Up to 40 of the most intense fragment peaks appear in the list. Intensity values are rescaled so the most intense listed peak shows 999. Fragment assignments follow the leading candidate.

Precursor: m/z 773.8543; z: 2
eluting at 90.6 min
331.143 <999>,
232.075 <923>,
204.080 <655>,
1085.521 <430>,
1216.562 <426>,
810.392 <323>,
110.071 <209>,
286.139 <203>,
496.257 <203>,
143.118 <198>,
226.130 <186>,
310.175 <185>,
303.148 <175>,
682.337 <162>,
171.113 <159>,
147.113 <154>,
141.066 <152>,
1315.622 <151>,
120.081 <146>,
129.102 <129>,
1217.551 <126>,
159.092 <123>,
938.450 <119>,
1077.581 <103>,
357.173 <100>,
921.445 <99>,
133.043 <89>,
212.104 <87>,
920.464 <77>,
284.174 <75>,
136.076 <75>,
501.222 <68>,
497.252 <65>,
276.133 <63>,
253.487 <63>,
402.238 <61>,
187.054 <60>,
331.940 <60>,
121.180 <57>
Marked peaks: 147.113 y1+, 310.175 y2+, 496.257 y3+, 682.337 y4+, 810.392 y6+, 938.450 y7+, 1085.521 y8+, 1216.562 y9+, 1315.622 y10+, 232.075 b2+, 331.143 b3+, 129.102 y1-H2O+, 133.043 a1+, 204.080 a2+, 303.148 a3+, 143.118 int(AV-CO), 171.113 int(AV), 276.133 int(FQ), 501.222 int(GAWW), 120.081 imm F, 136.076 imm Y, 159.092 imm W
Likeliest peptide: C[Carbamidomethyl]AVMFQGAWWYK
Confidence in the match: firm, 99%
Chemical formula: C74H99N17O16S2; Intensity explained: 77%; Cleavages seen: 9 of 11; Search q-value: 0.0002; Neutral mass: 1545.694 Da; Specificity: one end was not made by the enzyme

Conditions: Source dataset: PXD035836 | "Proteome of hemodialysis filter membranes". Biological source: Homo sapiens. The peptides result from digestion with trypsin. Fragmentation used: HCD.